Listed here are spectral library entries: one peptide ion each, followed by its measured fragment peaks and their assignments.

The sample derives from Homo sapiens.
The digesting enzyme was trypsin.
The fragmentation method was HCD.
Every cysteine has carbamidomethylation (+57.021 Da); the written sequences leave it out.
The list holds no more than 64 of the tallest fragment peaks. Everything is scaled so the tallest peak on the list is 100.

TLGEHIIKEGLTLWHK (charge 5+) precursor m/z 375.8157
101.07; 15
102.06; 6 = immonium E
110.07; 50 = immonium H
120.08; 11
129.10; 45 = y1-H2O
130.07; 8
130.09; 12 = y1-NH3
141.07; 7
142.12; 5
143.12; 17
147.11; 17 = y1
156.08; 11
159.08; 10
159.09; 23 = immonium W
169.13; 14
171.11; 6
175.12; 4
187.07; 7
187.14; 100 = a2
199.18; 4
215.14; 10 = b2
223.16; 6
239.15; 28
249.10; 4
251.15; 6
256.18; 24
266.16; 15 = y2-H2O
284.17; 27 = y2
306.12; 8 = int(GEH-H2O)
307.12; 7
317.19; 5
323.02; 95
324.13; 33 = int(GEH)
325.14; 5
341.03; 25
342.15; 4
342.69; 8 = y5 2+
357.07; 4
359.06; 4
382.24; 6
409.22; 8
415.98; 6
428.25; 6 = int(IKEG)
437.21; 27 = int(LGEH)
437.76; 4 = b8-H2O 2+
438.21; 6
470.25; 30 = y3
475.28; 8
480.27; 4
483.26; 7 = y8-H2O 2+
486.28; 5
492.28; 9 = y12 3+
492.63; 6
516.31; 4
522.30; 4
525.80; 5
530.79; 6 = b10-H2O 2+
548.64; 5
550.30; 17
554.31; 9 = y14 3+
556.31; 5 = y9 2+
583.34; 14 = y4
684.38; 11 = y5
983.52; 5 = y8
Conf.: confident

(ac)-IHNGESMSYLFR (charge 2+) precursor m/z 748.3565
110.07; 100 = immonium H
120.08; 16 = immonium F
128.11; 5 = a1
129.10; 7
136.08; 6 = immonium Y
147.11; 5
171.11; 6
175.12; 18 = y1
185.17; 6
199.18; 7
207.09; 4
213.16; 4
223.16; 5
227.18; 4
228.14; 9
235.08; 4
249.13; 4
251.15; 7
252.11; 28 = int(HN)
265.17; 4 = a2
275.15; 7 = b2-H2O
277.12; 10
293.16; 54 = b2
322.19; 7 = y2
379.21; 6 = a3
407.21; 17 = b3
435.28; 6 = y3
438.18; 4 = int(HNGE)
464.23; 8 = b4
499.27; 4
527.26; 6
583.84; 10
593.27; 7 = b5
598.34; 5 = y4
616.30; 22
653.29; 7
661.81; 8 = y11-H2O 2+
662.30; 45 = b6-H2O
670.81; 82 = y11 2+
675.36; 4
676.30; 4
685.37; 14 = y5
730.85; 9
739.35; 26 = parent-H2O 2+
739.85; 37 = parent-NH3 2+
789.41; 6
800.89; 6
801.40; 8
813.44; 6
816.42; 7 = y6
848.46; 4
849.92; 4
857.44; 4
881.92; 5
903.45; 29 = y7
926.46; 4
1032.48; 12 = y8
1089.51; 63 = y9
1166.65; 4
1168.52; 4
1185.56; 4
1186.53; 14 = y10-NH3
1203.56; 76 = y10
1214.52; 8
Conf.: fairly confident

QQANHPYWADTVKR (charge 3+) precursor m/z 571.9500
101.07; 8 = a1
102.06; 11
110.07; 58 = immonium H
112.09; 5 = immonium R-NH3
115.09; 8
116.07; 5
120.08; 29
127.09; 9
129.07; 9
129.10; 100
130.07; 6
130.09; 24
136.08; 23 = immonium Y
143.12; 4
144.08; 77
147.11; 23
155.08; 6
157.13; 5
158.09; 5 = y1-NH3
159.09; 14 = immonium W
166.06; 6
170.06; 4
171.09; 22
173.09; 4
173.13; 8
175.12; 29 = y1
182.06; 8
185.09; 4
187.14; 4
199.09; 6
202.08; 5
204.13; 6
209.11; 9
212.10; 6
226.12; 10
233.13; 10
235.12; 8
237.13; 7
240.10; 5 = b2-NH3
240.14; 4
244.17; 5
253.13; 5
260.20; 15
281.13; 6 = b5-H2O 2+
292.14; 9
303.21; 4 = y2
424.19; 5 = b4-H2O
475.19; 6
503.33; 11 = y4
518.25; 4
533.26; 5
534.24; 4
558.23; 5
561.25; 8 = b5-H2O
562.24; 6 = b5-NH3
590.31; 6
618.36; 10 = y5
689.39; 11 = y6
776.87; 4
832.45; 5
875.48; 11 = y7
876.47; 6
1038.53; 5 = y8
1135.58; 6 = y9
Conf.: fairly confident